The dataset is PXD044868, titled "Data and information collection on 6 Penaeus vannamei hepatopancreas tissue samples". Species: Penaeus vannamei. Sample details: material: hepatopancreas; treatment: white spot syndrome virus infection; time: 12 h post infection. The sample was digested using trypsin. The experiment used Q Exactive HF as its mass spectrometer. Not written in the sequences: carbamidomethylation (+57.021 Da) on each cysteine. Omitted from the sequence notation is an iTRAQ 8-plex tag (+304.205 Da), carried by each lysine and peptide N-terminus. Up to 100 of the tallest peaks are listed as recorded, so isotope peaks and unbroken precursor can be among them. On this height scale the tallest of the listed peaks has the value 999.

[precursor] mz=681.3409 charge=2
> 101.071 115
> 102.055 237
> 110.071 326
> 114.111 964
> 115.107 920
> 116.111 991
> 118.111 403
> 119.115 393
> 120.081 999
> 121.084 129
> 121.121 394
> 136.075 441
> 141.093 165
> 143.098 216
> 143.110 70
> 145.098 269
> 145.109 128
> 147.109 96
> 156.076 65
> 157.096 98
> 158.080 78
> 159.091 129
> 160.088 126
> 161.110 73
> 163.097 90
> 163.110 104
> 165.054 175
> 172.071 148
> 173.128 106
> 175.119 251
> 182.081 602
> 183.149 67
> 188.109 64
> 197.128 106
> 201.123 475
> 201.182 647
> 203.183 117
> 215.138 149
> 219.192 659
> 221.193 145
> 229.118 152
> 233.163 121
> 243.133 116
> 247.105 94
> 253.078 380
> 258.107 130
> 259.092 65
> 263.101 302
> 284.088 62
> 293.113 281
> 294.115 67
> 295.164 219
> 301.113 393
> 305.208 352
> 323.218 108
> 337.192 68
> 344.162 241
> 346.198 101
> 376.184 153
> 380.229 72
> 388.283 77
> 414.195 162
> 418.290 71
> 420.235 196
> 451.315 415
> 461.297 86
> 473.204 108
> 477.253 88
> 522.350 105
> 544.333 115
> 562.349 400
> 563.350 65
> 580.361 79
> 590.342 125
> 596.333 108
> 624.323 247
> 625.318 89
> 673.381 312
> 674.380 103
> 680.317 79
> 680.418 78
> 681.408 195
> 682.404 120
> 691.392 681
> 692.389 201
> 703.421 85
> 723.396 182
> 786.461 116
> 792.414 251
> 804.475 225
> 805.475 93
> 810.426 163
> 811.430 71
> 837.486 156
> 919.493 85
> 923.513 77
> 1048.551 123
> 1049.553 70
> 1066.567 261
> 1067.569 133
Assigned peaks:
| m/z | ion |
|---|---|
| 101.071 | Q immonium |
| 102.055 | E immonium |
| 114.111 | tag reporter |
| 115.107 | tag reporter |
| 116.111 | tag reporter |
| 118.111 | tag reporter |
| 119.115 | tag reporter |
| 121.121 | tag reporter |
| 136.075 | Y immonium |
| 182.081 | y1 |
| 293.113 | y2-H2O |
| 294.115 | y2-H2O 13C |
| 305.208 | whole tag |
| 420.235 | b1 |
| 477.253 | b2 |
| 596.333 | a3 |
| 624.323 | b3 |
| 723.396 | b4 |
| 792.414 | b5-H2O |
| 810.426 | b5 |
| 811.430 | b5 13C |
| 923.513 | b6 |
Peptide call: DGFVSLQEY
Certainty: very likely
Calculated mass: 1360.6818 Da | Error: -10.6 ppm | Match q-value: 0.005 | Source protein: Spectrin alpha chain (C7M84_018870, A0A3R7LUE4) | Stretches of unproven order: Q7-E8